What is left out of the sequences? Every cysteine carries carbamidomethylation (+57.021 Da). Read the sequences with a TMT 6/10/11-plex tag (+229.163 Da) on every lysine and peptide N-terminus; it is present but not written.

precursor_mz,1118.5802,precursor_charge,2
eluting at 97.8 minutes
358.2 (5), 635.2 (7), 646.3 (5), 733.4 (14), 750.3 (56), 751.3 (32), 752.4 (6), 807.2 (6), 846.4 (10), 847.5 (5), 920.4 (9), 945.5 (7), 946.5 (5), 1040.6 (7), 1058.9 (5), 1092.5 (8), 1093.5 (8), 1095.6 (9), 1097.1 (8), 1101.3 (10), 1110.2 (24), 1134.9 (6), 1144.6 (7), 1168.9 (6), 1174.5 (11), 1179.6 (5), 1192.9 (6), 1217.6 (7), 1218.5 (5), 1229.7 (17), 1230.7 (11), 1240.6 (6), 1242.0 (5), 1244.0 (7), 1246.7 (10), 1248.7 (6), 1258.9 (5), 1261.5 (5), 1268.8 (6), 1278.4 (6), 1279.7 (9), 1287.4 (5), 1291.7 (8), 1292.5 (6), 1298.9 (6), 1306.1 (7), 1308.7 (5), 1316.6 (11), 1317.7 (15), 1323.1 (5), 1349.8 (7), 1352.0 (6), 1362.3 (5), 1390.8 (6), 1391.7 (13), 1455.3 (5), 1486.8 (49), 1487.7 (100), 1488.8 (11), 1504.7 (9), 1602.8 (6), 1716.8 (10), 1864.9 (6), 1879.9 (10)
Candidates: {"QYNDGLSHFVISSVSPTR": "99%"}
Mods: only the fixed ones; Matched intensity: 41%; Protein match: Laminin subunit alpha-4 (LAMA4, Q16363); Protein positions: 1306-1323; Stretches of unproven order: Y2-N3, I11-S12, S13-R18
Peaks accounted for: b4 (750.3); y14 (1486.8); b4 iso1 (751.3); y11 (1229.7); y7 or b4-NH3 (733.4); y12 (1316.6); y11 iso1 (1230.7); y8 (846.4); b6 (920.4); b9 (1291.7); y10 (1092.5); b3 (635.2); y9 (945.5); b8 (1144.6); b9 iso1 (1292.5); b5 (807.2); b10 (1390.8); y8 iso1 (847.5); y6 (646.3); y9 iso1 (946.5); b1 (358.2)

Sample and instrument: This one is from Homo sapiens. The digest was prepared with trypsin. Fragmentation was carried out by CID, with Orbitrap Fusion as the instrument. Fragment masses are of low resolution, good to about 0.5 m/z.